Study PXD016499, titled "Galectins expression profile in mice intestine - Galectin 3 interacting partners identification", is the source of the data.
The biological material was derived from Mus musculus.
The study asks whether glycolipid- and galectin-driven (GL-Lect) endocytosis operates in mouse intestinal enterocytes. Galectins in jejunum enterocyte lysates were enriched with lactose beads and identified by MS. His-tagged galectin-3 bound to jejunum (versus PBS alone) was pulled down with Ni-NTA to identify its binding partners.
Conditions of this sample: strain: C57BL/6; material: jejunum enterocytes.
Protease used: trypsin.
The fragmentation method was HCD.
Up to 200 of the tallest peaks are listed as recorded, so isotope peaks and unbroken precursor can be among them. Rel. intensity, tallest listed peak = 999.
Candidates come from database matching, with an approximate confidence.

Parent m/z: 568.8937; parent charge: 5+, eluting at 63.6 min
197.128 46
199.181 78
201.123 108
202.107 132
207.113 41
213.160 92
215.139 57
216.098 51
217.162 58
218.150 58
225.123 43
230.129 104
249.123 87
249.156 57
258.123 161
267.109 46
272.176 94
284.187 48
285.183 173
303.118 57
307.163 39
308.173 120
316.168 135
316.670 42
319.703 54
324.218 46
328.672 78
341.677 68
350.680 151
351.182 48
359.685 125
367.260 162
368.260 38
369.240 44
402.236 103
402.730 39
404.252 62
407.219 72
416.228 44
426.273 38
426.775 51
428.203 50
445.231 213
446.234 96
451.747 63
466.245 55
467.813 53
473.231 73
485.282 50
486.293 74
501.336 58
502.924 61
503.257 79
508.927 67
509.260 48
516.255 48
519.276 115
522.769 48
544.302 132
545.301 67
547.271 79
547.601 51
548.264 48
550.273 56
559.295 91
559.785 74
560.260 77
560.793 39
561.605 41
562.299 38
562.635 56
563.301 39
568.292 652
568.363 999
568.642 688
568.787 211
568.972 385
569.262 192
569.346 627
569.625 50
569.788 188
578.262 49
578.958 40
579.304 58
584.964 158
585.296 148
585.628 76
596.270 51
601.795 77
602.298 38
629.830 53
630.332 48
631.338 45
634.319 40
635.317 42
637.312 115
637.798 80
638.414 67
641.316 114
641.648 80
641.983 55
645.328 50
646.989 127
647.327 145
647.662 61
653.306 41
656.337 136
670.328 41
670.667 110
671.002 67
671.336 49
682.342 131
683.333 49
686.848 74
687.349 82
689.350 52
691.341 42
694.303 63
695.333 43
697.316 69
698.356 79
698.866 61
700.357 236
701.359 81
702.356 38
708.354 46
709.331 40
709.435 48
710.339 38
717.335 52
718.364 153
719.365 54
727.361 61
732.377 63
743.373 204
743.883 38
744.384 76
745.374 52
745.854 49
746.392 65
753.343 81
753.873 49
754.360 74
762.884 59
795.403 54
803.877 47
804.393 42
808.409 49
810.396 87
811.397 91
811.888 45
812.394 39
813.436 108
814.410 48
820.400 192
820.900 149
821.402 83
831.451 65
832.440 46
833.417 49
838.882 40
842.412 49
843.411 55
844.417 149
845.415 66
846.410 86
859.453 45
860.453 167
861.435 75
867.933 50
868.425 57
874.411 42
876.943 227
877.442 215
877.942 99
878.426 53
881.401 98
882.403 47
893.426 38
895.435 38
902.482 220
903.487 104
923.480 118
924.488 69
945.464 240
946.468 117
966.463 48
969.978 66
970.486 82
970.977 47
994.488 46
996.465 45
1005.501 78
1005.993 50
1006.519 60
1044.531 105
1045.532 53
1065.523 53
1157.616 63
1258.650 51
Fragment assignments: 197.128 = int(TL-H2O), 201.123 = int(SL), 213.160 = int(LV), 215.139 = int(TL), 230.129 = int(AW-CO), 258.123 = int(AW), 267.109 = int(EH), 307.163 = b5-H2O²⁺, 308.173 = b2, 316.168 = b5²⁺, 316.670 = b5²⁺+i, 328.672 = y6²⁺, 350.680 = b6-H2O²⁺, 351.182 = b6-H2O²⁺+i, 359.685 = b6²⁺, 404.252 = y4, 407.219 = b7-H2O²⁺, 416.228 = b7²⁺, 445.231 = b3, 446.234 = b3+i, 451.747 = b8²⁺, 473.231 = y9²⁺, 508.927 = y14³⁺, 509.260 = y14³⁺+i, 519.276 = y5, 522.769 = y10²⁺, 544.302 = b4, 545.301 = b4+i, 547.271 = y15³⁺, 547.601 = y15³⁺+i, 579.304 = y11²⁺, 584.964 = y16³⁺, 585.296 = y16³⁺+i, 585.628 = y16³⁺+2i, 629.830 = y12²⁺, 630.332 = y12²⁺+i, 646.989 = y17³⁺, 647.327 = y17³⁺+i, 647.662 = y17³⁺+2i, 656.337 = y6, 670.667 = y18³⁺, 671.002 = y18³⁺+i, 671.336 = y18³⁺+2i, 689.350 = y13-H2O²⁺, 698.356 = y13²⁺, 700.357 = b6-H2O, 701.359 = b6-H2O+i, 702.356 = b6-H2O+2i, 708.354 = y19³⁺, 718.364 = b6, 719.365 = b6+i, 743.373 = y7, 753.873 = y14-H2O²⁺, 762.884 = y14²⁺, 811.397 = y15-H2O²⁺, 811.888 = y15-NH3²⁺, 812.394 = y15-NH3²⁺+i, 813.436 = b7-H2O, 820.400 = y15²⁺, 820.900 = y15²⁺+i, 821.402 = y15²⁺+2i, 831.451 = b7, 833.417 = b14-H2O²⁺, 842.412 = b14²⁺, 844.417 = y8, 845.415 = y8+i, 867.933 = y16-H2O²⁺, 876.943 = y16²⁺, 877.442 = y16²⁺+i, 877.942 = y16²⁺+2i, 902.482 = b8, 903.487 = b8+i, 945.464 = y9, 946.468 = y9+i, 969.978 = y17²⁺, 970.486 = y17²⁺+i, 1005.501 = y18²⁺, 1044.531 = y10, 1045.532 = y10+i, 1157.616 = y11, 1258.650 = y12
Call: [Carbamidomethyl]-LHHVSSLAWLDEHTLVTTSHDASVK [0.70]
Neutral mass: 2839.432 Da